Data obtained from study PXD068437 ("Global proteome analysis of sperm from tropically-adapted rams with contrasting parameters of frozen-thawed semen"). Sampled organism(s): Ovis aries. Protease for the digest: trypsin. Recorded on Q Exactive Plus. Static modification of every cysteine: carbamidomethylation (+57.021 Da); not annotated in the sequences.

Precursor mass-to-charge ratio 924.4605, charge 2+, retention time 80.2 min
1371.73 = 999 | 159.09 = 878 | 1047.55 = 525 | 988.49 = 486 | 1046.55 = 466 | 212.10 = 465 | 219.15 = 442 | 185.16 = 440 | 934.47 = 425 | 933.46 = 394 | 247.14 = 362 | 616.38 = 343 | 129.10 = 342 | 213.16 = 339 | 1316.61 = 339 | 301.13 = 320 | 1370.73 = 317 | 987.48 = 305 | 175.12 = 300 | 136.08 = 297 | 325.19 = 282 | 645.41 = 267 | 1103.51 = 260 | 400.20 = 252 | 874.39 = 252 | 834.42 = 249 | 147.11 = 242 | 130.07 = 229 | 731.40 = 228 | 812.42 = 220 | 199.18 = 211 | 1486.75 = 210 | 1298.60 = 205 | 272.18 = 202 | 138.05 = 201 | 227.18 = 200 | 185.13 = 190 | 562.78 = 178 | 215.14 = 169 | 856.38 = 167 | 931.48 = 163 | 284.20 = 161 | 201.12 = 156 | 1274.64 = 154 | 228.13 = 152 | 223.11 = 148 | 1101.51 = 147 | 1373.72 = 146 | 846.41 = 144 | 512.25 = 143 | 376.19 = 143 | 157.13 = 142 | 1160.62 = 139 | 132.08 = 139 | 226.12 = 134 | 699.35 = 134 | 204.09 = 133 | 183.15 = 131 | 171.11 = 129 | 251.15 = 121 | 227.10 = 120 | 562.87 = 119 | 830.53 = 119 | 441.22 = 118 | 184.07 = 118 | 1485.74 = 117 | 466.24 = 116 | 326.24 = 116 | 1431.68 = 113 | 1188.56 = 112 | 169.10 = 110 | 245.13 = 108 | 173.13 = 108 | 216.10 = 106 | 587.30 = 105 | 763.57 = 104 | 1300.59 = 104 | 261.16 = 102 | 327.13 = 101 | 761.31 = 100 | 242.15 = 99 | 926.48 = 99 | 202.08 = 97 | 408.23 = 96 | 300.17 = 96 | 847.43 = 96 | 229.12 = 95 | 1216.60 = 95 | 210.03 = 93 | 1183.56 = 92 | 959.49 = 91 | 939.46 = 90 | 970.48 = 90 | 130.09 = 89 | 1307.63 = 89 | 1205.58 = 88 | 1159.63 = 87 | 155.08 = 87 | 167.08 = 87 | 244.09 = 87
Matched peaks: 301.13 = b(2) +YH | 400.20 = b(3) +V | 761.31 = b(7) | 874.39 = b(8) +L | 987.48 = b(9) +L | 1101.51 = b(10) +N | 1188.56 = b(11) +S | 1316.61 = b(12) +Q | 215.14 = y(2)-H2O | 1431.68 = y(13)-NH3 | 834.42 = y(15)-NH3²⁺ | 856.38 = b(8)-H2O | 1298.60 = b(12)-H2O | 959.49 = a(9) | 136.08 = imm. Y | 159.09 = imm. W
Sequence: YHVCGGSLLNSQWLLT
Estimated confidence: secure
Modified residues: only the fixed ones
Elemental formula: C83H126N22O24S
Mass error: +1.5 ppm
Intensity explained: 20%
Termini: one end was not made by the enzyme